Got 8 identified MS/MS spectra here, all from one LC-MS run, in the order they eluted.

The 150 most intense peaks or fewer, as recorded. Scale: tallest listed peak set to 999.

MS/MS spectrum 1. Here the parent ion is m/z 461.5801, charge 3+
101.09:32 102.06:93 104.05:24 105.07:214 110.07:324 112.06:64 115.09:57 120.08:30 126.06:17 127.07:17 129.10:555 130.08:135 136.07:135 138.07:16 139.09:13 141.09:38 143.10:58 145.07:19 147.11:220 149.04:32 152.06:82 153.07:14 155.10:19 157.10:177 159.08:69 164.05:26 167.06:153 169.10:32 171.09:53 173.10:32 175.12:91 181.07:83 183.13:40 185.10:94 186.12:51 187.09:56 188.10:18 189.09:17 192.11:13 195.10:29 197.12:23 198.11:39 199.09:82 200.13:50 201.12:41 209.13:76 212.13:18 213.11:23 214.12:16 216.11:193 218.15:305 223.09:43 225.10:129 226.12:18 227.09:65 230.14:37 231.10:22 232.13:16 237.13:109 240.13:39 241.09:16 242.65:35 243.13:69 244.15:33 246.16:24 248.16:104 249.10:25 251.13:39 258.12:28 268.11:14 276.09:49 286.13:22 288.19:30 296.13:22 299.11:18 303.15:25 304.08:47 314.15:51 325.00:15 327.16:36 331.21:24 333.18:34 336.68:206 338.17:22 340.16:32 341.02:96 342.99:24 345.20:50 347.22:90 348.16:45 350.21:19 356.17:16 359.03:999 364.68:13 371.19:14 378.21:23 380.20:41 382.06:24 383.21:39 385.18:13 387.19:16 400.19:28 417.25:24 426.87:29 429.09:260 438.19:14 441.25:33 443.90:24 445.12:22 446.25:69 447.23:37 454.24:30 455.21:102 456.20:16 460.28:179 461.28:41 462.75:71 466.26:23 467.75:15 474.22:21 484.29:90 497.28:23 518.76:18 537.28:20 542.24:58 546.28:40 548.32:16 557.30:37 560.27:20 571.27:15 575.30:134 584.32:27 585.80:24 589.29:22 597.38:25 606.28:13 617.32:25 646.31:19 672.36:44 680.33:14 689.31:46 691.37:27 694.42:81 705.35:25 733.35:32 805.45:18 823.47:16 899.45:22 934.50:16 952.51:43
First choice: SQSKEEPLHVTK [probable]
Modifications: none
Monoisotopic mass: 1381.7201 Da
Bonds covered: 9 of 11
Peak assignments: y1-H2O (129.10), immonium H (110.07), y1 (147.11), y2 (248.16), y4 (484.29), y6 (694.42), b6 (689.31), y8 (952.51), y4(2+) (242.65), y10(2+) (584.32), y5 (597.38), b8 (899.45), b5 (560.27), b9(2+) (518.76), y7-H2O (805.45), y8-H2O (934.50), y7 (823.47), y8-H2O(2+) (467.75)

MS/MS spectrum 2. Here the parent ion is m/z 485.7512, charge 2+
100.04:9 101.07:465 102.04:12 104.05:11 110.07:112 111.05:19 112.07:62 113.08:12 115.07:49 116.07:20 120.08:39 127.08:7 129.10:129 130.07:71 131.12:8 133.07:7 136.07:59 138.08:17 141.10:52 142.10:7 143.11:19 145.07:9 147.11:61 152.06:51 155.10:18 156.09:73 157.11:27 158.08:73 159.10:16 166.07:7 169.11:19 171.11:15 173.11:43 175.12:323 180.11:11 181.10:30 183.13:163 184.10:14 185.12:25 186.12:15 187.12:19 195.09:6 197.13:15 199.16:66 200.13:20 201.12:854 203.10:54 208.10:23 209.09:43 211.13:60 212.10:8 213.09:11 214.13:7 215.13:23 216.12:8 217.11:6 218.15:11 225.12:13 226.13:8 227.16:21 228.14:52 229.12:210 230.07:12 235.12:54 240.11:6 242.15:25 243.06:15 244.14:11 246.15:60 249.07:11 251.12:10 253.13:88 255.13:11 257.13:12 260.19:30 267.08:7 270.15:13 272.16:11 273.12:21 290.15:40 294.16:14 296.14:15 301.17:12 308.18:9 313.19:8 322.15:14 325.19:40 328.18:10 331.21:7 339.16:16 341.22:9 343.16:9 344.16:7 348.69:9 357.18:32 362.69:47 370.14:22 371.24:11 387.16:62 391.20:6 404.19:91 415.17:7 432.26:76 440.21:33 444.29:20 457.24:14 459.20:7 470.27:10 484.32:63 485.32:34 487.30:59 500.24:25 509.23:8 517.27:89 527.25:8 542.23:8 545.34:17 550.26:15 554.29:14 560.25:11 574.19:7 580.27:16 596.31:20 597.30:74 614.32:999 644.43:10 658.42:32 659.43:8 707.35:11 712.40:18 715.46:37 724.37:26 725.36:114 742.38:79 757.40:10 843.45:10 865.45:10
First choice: DLQPLNDR [confident]
Modifications: none
Monoisotopic mass: 969.4880 Da
Bonds covered: 6 of 7
Peak assignments: y5 (614.32), a2 (201.12), immonium Q (101.07), y1 (175.12), b2 (229.12), y6-NH3 (725.36), y3 (404.19), y4 (517.27), y6 (742.38), y5-NH3 (597.30), y3-NH3 (387.16), int LN (228.14), y6-H2O(2+) (362.69), y2 (290.15), int PLN (325.19), int PLND (440.21), b3 (357.18), y1-H2O (157.11), y6-H2O (724.37), y4-NH3 (500.24), y2-NH3 (273.12), y5-H2O (596.31), int LND (343.16)

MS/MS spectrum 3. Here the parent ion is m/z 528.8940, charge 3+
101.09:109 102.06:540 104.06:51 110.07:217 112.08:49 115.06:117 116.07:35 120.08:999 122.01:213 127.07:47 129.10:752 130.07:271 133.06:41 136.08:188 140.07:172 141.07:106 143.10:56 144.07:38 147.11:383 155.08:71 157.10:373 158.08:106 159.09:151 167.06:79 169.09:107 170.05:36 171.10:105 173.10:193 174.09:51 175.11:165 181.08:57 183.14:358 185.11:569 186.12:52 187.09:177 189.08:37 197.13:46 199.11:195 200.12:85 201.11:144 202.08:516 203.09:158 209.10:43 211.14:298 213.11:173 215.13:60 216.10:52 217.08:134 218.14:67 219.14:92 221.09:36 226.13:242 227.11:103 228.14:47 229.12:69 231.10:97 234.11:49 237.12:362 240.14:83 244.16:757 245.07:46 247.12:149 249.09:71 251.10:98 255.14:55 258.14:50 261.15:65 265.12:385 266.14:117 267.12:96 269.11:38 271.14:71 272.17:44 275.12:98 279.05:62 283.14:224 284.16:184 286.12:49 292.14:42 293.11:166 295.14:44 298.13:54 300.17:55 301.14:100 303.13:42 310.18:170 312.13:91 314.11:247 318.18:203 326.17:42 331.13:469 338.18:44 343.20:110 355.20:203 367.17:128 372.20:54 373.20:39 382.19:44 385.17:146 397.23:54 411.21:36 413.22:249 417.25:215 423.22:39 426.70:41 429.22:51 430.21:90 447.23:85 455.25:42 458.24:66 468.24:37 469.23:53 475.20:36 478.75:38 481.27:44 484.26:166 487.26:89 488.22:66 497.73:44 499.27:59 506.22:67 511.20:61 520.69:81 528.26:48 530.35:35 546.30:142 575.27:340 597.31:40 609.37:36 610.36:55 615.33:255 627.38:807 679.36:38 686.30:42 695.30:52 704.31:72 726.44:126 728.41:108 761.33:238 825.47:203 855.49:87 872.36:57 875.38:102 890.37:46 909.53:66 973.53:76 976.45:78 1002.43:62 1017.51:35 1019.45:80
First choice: NGKFVC(mmts)EGESDEPK [confident]
Modifications: methylthio (MMTS) blocking on C6
Monoisotopic mass: 1583.6596 Da
Bonds covered: 8 of 13
Peak assignments: immonium F (120.08), y1-H2O (129.10), immonium E (102.06), y1 (147.11), y5 (575.27), y7 (761.33), b3-NH3 (283.14), y3-H2O (355.20), b5 (546.30), b4-NH3 (430.21), b4 (447.23), y6 (704.31), y8-H2O (872.36), b3 (300.17), b6 (695.30), b4-H2O (429.22), y8 (890.37), a3 (272.17), y6-H2O (686.30)

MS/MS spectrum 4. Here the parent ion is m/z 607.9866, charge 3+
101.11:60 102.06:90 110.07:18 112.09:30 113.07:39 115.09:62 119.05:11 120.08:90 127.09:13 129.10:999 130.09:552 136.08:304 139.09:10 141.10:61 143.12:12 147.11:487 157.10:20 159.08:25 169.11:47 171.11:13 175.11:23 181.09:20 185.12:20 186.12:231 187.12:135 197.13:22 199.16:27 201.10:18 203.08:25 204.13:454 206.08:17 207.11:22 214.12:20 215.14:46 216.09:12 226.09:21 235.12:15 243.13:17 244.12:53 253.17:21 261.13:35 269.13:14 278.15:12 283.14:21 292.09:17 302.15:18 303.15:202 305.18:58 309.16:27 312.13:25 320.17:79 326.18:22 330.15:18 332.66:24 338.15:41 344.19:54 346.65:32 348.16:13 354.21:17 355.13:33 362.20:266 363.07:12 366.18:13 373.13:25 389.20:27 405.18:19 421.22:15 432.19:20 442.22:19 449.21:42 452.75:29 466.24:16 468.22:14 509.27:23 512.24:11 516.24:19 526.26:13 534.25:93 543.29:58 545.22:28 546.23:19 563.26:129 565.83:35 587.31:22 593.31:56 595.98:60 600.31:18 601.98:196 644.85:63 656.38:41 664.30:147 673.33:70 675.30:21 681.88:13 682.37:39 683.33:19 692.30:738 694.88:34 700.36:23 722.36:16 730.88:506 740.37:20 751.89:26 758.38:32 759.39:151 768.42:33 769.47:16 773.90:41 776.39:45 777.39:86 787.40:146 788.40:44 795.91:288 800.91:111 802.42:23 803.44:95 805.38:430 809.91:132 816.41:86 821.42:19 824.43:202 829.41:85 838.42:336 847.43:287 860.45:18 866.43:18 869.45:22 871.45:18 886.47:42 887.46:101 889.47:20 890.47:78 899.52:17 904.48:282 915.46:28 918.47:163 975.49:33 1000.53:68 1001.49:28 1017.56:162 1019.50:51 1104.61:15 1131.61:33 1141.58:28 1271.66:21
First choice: YRENELLTLRGDGTGK [confident]
Modifications: none
Monoisotopic mass: 1820.9381 Da
Bonds covered: 12 of 15
Peak assignments: y1-H2O (129.10), b5 (692.30), y1-NH3 (130.09), b12(2+) (730.88), y1 (147.11), y2 (204.13), b6 (805.38), b15(2+) (838.42), immonium Y (136.08), y9 (904.48), y4 (362.20), y2-H2O (186.12), b2-NH3 (303.15), prec-H2O(3+) (601.98), b7 (918.47), y10 (1017.56), b13(2+) (759.39), a5 (664.30), b14(2+) (809.91), b4 (563.26), b14-H2O(2+) (800.91), y9-NH3 (887.46), y8 (803.44), y6 (534.25), a6 (777.39), b15-H2O(2+) (829.41), b2 (320.17), a7 (890.47), y7-NH3 (673.33), b10(2+) (644.85), y3 (305.18), y4-H2O (344.19), y9-H2O (886.47), b3 (449.21), y11(2+) (565.83), b5(2+) (346.65), immonium R-NH3 (112.09), y9(2+) (452.75), y14(2+) (751.89), int ENE (373.13), b10-NH3 (1271.66), b3-NH3 (432.19), y6-H2O (516.24), y15-NH3(2+) (821.42), b4-NH3 (546.23), int EL (243.13), b12-NH3(2+) (722.36), a3 (421.22)

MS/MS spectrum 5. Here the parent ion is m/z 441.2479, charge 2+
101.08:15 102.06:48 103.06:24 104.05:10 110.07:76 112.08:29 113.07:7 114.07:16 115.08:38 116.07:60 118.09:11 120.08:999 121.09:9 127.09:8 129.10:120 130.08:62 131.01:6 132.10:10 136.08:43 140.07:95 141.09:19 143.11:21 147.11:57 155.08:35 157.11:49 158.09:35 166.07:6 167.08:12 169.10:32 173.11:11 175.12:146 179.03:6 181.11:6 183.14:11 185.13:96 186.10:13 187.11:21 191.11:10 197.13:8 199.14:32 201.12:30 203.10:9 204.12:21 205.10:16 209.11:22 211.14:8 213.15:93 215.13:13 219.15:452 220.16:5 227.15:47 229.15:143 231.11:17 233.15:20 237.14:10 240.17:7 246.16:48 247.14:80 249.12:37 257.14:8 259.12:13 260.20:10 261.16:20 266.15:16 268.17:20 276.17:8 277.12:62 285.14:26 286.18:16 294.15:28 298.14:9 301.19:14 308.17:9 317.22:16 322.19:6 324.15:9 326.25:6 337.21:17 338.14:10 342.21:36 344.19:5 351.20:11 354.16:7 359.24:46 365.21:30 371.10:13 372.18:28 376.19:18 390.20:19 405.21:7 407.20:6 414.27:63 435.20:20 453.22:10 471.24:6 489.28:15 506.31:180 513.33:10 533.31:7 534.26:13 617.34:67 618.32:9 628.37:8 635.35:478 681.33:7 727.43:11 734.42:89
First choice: FVEFLAR [confident]
Modifications: none
Monoisotopic mass: 880.4807 Da
Bonds covered: 6 of 6
Peak assignments: immonium F (120.08), y5 (635.35), a2 (219.15), y4 (506.31), y1 (175.12), int LA (185.13), y6 (734.42), b2 (247.14), y5-H2O (617.34), int EF (277.12), y2 (246.16), immonium E (102.06), y3 (359.24), int EF-CO (249.12), y3-NH3 (342.21), int EFL (390.20), b3 (376.19), y4-NH3 (489.28)

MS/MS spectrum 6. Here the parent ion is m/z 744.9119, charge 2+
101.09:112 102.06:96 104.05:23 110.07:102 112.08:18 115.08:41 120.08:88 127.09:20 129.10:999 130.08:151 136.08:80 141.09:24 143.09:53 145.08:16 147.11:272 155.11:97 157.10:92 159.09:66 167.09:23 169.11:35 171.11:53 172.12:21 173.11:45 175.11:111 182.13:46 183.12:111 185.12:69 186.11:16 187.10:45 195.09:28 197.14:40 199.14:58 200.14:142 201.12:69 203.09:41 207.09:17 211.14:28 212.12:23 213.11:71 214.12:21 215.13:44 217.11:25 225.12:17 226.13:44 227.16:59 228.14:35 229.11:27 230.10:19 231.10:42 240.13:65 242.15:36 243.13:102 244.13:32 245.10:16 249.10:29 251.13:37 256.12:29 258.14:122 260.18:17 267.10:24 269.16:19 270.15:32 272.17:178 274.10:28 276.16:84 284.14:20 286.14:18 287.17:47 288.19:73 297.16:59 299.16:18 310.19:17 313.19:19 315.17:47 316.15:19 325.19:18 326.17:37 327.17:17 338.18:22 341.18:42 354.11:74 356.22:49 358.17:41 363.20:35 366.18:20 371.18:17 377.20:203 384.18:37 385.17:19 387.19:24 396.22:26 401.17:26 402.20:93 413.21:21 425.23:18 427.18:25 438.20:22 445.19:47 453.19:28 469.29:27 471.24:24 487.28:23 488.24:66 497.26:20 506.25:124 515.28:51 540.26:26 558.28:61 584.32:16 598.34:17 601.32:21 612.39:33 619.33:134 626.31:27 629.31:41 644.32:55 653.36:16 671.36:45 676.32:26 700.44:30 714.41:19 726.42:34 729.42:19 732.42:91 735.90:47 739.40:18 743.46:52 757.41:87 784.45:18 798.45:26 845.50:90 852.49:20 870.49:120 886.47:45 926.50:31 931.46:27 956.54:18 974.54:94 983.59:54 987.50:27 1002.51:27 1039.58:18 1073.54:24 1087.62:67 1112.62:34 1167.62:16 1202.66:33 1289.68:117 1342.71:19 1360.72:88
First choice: KASDLELLLETEK [confident]
Modifications: none
Monoisotopic mass: 1487.8083 Da
Bonds covered: 12 of 12
Peak assignments: y1-H2O (129.10), y1 (147.11), y3 (377.20), b2 (200.14), y5 (619.33), y4 (506.25), y2-H2O (258.14), b8 (870.49), y11 (1289.68), y8 (974.54), b4 (402.20), y6 (732.42), y7 (845.50), y12 (1360.72), b7 (757.41), y2 (276.16), y9 (1087.62), y4-H2O (488.24), b6 (644.32), b9 (983.59), prec-H2O(2+) (735.90), int SDLE (445.19), b2-H2O (182.13), b4-H2O (384.18), b10 (1112.62), y10 (1202.66), b3-NH3 (270.15), int ASD (274.10), b6-H2O (626.31), y5-H2O (601.32), b8-H2O (852.49), b3-H2O (269.16), b12 (1342.71), y6-H2O (714.41), b7-H2O (739.40), y8-H2O (956.54)

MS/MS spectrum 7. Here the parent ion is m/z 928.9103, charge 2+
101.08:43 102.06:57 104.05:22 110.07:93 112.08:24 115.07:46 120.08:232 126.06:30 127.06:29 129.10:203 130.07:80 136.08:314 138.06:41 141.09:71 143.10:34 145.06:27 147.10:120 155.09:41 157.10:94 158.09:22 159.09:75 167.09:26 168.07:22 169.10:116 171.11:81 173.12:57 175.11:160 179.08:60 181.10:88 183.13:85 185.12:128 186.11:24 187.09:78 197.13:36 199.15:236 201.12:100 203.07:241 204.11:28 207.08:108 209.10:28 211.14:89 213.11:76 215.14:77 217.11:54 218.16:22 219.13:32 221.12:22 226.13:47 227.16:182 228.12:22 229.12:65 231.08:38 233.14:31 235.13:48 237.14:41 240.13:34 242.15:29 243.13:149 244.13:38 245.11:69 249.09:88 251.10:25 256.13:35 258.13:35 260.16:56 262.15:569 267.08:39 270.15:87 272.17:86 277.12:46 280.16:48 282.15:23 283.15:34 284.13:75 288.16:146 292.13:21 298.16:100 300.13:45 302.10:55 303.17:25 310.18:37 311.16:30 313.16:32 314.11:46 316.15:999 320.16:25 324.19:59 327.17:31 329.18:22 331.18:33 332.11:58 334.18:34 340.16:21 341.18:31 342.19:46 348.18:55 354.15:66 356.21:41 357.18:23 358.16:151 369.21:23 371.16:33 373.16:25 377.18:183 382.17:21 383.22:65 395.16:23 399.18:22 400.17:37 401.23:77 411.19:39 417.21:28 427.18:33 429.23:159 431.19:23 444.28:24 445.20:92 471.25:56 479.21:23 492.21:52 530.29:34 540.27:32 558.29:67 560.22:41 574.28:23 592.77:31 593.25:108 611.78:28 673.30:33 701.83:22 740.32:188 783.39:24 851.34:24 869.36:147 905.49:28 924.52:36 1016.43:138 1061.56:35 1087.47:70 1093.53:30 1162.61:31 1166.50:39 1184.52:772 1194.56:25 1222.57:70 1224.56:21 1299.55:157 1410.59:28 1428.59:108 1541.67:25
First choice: SDLLEDPAFEFTDDSR [confident]
Modifications: none
Monoisotopic mass: 1855.8112 Da
Bonds covered: 12 of 15
Peak assignments: b3 (316.15), y10 (1184.52), y2 (262.15), immonium F (120.08), y6 (740.32), y3 (377.18), y11 (1299.55), y7 (869.36), a3 (288.16), y8 (1016.43), y5 (593.25), y12 (1428.59), y9 (1087.47), immonium E (102.06), int DLLE (471.25), y4 (492.21), y10-H2O (1166.50), b6 (673.30), b5-H2O (540.27), y10(2+) (592.77), y12-H2O (1410.59), y13 (1541.67), y7-H2O (851.34), int DPAF (431.19), y1-NH3 (158.09)

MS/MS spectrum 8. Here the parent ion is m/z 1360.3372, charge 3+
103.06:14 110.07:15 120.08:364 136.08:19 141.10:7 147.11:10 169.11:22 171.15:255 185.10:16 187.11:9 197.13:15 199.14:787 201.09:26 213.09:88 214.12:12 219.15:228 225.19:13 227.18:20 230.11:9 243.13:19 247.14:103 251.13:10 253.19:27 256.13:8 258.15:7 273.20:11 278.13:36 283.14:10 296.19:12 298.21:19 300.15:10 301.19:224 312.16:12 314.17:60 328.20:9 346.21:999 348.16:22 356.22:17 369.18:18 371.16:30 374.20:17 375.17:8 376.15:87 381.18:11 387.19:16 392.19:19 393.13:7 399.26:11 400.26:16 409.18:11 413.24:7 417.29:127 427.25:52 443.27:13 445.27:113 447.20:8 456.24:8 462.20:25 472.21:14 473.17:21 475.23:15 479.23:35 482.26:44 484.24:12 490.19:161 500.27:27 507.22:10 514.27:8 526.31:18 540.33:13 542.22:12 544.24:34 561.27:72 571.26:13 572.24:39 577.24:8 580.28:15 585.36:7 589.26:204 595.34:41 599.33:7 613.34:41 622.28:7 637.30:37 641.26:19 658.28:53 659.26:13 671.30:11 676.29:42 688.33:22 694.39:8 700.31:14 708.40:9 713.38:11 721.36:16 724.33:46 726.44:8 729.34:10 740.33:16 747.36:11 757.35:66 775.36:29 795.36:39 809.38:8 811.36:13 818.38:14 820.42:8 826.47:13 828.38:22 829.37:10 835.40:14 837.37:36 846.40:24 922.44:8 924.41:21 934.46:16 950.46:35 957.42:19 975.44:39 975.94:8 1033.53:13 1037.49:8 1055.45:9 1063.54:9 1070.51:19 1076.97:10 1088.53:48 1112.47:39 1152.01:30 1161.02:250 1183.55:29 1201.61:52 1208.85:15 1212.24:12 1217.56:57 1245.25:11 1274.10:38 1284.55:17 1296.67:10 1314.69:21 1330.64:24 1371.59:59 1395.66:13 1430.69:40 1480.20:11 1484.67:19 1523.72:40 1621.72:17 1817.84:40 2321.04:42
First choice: VVFVPDYNVSVAELLIPASDLSEHISTAGMEASGTSNMK [confident]
Modifications: none
Monoisotopic mass: 4077.9915 Da
Bonds covered: 26 of 38
Peak assignments: b3 (346.21), b2 (199.14), immonium F (120.08), a2 (171.15), y23(2+) (1161.02), int VF-CO (219.15), int PDYNV (589.26), int PDYN (490.19), int VF (247.14), int PD (213.09), int PDY (376.15), int AEL (314.17), y14 (1371.59), y24(2+) (1217.56), int AELL (427.25), b11-H2O (1201.61), y7 (724.33), int PDYNVS (676.29), y23 (2321.04), y35(2+) (1817.84), y28(2+) (1430.69), y30(2+) (1523.72), y11 (1112.47), y8 (795.36), y25(2+) (1274.10), y6 (637.30), y4 (479.23), y23-H2O(2+) (1152.01), int AE (201.09), y4-NH3 (462.20), y26(2+) (1330.64), y9 (924.41), int LL (227.18), immonium Y (136.08), int EL (243.13), y15 (1484.67), y16 (1621.72), int ELL (356.22), y13 (1284.55), b8 (934.46), int SVAE (387.19), y5 (580.28), immonium H (110.07), int VFVP (443.27), y16(2+) (811.36), b9 (1033.53), int PASDL (484.24), int VPD (312.16), y29(2+) (1480.20), y21(2+) (1076.97), y1 (147.11), y10 (1055.45), b3-H2O (328.20), int TAG (230.11), int PAS (256.13), y3-NH3 (375.17), b7 (820.42), int VAEL (413.24), int SVA (258.15)

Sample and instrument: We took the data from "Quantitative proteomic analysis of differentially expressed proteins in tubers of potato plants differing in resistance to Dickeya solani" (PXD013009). Origin (species): Solanum tuberosum. The study compares tuber proteomes of potato cultivars and diploid Solanum hybrid clones that are highly resistant or susceptible to the soft-rot bacterium Dickeya solani. Tubers were wounded and inoculated with bacteria, mock-inoculated with water, or left intact, and sampled 8 hours later for label-free proteomics. Peptides were generated by digestion with trypsin. Instrument used: Q Exactive.